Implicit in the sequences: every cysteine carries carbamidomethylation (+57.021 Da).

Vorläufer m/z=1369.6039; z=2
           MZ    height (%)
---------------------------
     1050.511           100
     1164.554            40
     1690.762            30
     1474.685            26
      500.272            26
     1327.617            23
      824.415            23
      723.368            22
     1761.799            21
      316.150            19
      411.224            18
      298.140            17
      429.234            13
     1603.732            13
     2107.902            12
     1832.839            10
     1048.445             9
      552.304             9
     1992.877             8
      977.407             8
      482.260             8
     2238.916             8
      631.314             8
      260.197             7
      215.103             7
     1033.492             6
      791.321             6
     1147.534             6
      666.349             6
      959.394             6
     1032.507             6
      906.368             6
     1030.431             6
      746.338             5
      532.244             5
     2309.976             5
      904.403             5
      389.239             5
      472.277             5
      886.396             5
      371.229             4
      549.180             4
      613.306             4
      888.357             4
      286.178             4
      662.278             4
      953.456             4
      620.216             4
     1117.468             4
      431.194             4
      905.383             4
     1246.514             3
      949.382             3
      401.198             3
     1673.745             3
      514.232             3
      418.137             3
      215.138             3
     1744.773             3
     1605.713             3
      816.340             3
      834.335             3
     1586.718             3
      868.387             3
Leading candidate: DVTLAMDCAASEFYNPETGNYELK [secure]
Modifications: only the fixed ones
Elemental formula: C118H176N28O43S2
Calculated monoisotopic mass: 2737.1887 Da
Precursor error: +1.6 ppm
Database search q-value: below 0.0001
Species: Photorhabdus laumondii
Observed mass: 2737.193 Da
Residues the ladder does not order: D1-V2, L23-K24
Peak identities: 215.103 b2, 215.138 internal-TL, 260.197 y2, 286.178 internal-TLA, 298.140 b3-H2O, 316.150 b3, 371.229 y3-H2O, 389.239 y3, 411.224 b4-H2O, 418.137 internal-DCAA, 429.234 b4, 431.194 internal-LAMD, 472.277 a5, 482.260 b5-H2O, 500.272 b5, 552.304 y4, 613.306 b6-H2O, 631.314 b6, 662.278 internal-PETGNY, 666.349 y5, 723.368 y6, 746.338 b7, 824.415 y7, 888.357 b8-H2O, 906.368 b8, 953.456 y8, 959.394 b9-H2O, 977.407 b9, 1030.431 b10-H2O, 1032.507 y9-H2O, 1033.492 y9-NH3, 1048.445 b10, 1050.511 y9, 1117.468 b11-H2O, 1147.534 y10-NH3, 1164.554 y10, 1246.514 b12-H2O, 1327.617 y11, 1474.685 y12, 1603.732 y13, 1673.745 y14-NH3, 1690.762 y14, 1744.773 y15-NH3, 1761.799 y15, 1832.839 y16, 1992.877 y17, 2107.902 y18, 2238.916 y19, 2309.976 y20

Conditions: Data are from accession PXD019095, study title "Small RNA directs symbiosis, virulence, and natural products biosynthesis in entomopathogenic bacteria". The origin of the sample is Photorhabdus laumondii. Protease for the digest: trypsin. The peptides were measured on Q Exactive.